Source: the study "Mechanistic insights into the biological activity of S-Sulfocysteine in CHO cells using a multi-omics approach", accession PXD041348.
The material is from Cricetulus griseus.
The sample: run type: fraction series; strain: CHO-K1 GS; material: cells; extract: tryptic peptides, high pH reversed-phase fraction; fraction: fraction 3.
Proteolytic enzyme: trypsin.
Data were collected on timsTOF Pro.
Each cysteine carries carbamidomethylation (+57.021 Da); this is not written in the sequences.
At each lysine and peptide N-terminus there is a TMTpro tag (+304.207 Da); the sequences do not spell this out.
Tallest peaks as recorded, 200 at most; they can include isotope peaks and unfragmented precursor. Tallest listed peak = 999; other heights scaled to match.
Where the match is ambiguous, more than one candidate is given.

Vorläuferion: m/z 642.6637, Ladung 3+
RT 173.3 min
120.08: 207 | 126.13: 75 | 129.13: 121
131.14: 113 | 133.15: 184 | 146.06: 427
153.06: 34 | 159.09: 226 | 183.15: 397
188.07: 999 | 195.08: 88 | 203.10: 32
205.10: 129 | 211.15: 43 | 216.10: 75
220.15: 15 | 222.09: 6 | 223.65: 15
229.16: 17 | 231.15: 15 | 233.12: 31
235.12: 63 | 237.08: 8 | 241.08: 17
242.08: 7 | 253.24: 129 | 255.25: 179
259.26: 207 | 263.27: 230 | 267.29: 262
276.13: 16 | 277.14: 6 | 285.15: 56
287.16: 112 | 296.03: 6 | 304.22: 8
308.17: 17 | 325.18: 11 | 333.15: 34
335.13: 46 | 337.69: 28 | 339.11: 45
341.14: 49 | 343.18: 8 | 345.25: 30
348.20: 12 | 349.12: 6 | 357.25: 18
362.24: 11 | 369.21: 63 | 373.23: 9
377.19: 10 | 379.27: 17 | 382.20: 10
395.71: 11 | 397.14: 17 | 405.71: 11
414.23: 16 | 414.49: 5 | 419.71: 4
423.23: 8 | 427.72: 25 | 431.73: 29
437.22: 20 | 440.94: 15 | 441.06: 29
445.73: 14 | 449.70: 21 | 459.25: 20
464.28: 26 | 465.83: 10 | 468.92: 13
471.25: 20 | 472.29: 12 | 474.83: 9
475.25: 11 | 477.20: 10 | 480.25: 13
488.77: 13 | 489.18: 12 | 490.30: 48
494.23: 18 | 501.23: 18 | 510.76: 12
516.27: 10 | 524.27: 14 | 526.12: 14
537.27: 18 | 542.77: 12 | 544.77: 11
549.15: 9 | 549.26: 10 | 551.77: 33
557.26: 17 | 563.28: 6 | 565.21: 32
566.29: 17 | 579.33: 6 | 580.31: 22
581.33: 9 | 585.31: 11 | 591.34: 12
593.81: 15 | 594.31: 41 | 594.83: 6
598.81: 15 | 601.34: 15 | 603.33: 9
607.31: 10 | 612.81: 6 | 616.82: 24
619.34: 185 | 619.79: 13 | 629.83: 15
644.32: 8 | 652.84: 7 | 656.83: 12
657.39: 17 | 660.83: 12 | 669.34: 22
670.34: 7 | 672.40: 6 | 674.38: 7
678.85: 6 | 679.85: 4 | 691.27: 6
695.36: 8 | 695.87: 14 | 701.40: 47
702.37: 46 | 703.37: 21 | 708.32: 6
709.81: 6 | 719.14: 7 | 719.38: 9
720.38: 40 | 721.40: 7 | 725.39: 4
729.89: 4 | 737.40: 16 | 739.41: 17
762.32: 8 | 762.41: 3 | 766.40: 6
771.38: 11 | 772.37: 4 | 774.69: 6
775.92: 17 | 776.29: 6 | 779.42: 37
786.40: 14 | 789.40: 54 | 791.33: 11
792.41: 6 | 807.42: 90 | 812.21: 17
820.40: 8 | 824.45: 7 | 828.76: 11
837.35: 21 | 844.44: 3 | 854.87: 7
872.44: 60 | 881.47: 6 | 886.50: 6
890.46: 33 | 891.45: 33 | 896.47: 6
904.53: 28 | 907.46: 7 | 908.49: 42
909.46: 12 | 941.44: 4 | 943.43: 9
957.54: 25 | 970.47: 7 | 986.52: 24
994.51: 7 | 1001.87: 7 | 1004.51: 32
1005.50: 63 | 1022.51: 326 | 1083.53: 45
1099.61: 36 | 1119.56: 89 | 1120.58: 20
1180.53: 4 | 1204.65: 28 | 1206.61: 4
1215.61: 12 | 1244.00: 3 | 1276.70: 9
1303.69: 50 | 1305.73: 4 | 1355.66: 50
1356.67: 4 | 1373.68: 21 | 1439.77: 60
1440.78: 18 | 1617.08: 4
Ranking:
1. GQETSTNPIASIFAW - 0.90
PTMs: only the fixed ones
Formula: C81[13C]7H133N19[15N]2O27
Mass error: -8.4 ppm
Bond coverage: 9 of 14
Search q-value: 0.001
Termini: one end was not made by the enzyme
Peak assignments:
- immonium F, 120.08
- tag reporter, 126.13
- tag reporter, 129.13
- tag reporter, 131.14
- tag reporter, 133.15
- immonium W, 159.09
- y1+, 205.10
- y2+, 276.13
- internal NPI, 325.18
- internal PIAS, 369.21
- b2-H2O+, 472.29
- b2+, 490.30
- a3+, 591.34
- b3-H2O+, 601.34
- b3+, 619.34
- b4-H2O+, 702.37
- b4-H2O+ isotope, 703.37
- b4+, 720.38
- a5+, 779.42
- b5-H2O+, 789.40
- b5+, 807.42
- y8-H2O+, 886.50
- b6-H2O+, 890.46
- b6-NH3+, 891.45
- a7+, 994.51
- b7-H2O+, 1004.51
- b7-NH3+, 1005.50
- b7+, 1022.51
- b8+, 1119.56
- y11+, 1206.61
- b9-NH3+, 1215.61
- b10+, 1303.69
- b11-NH3+, 1373.68